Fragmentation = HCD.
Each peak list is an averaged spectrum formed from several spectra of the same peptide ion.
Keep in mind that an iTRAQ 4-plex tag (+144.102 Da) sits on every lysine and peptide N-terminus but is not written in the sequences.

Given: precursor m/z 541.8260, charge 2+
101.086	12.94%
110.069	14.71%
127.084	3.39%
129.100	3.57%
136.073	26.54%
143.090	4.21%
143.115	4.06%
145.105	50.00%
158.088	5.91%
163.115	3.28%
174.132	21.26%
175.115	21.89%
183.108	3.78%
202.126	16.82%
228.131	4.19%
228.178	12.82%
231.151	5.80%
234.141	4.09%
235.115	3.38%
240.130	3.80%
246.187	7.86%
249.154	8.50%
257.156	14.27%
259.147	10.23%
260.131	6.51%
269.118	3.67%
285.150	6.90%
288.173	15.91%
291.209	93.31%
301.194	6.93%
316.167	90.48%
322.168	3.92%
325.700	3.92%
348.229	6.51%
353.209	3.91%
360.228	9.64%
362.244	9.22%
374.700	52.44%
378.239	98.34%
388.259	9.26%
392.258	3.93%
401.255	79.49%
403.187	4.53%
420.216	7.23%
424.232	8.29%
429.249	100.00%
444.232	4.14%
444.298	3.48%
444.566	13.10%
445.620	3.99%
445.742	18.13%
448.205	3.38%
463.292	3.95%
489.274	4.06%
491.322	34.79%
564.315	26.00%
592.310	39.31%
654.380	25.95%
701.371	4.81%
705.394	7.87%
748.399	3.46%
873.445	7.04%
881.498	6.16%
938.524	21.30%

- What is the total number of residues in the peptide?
  8 residues.

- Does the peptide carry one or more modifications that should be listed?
  Modifications to report: none.

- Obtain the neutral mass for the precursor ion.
  1081.637 Da. Working: subtract the proton mass 1.00728 from the m/z, then multiply by 2.

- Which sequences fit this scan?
  1) GGGLYLSK [very strong, 99%]

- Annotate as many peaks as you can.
  291.209 y1+, 378.239 y2+, 491.322 y3+, 654.380 y4+, 881.498 y7+, 202.126 b1+, 259.147 b2+, 316.167 b3+, 429.249 b4+, 592.310 b5+, 705.394 b6+, 360.228 y2-H2O+, 174.132 a1+, 231.151 a2+, 288.173 a3+, 401.255 a4+, 564.315 a5+, 228.131 int. GGL, 136.073 imm Y, 145.105 cleaved tag

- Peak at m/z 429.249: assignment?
  That's b4+ at m/z 429.249, in other words the first 4 residues (GGGL), charge 1+.

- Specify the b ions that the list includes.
  b1, b2, b3, b4, b5 and b6.

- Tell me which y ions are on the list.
  y1, y2, y3, y4 and y7.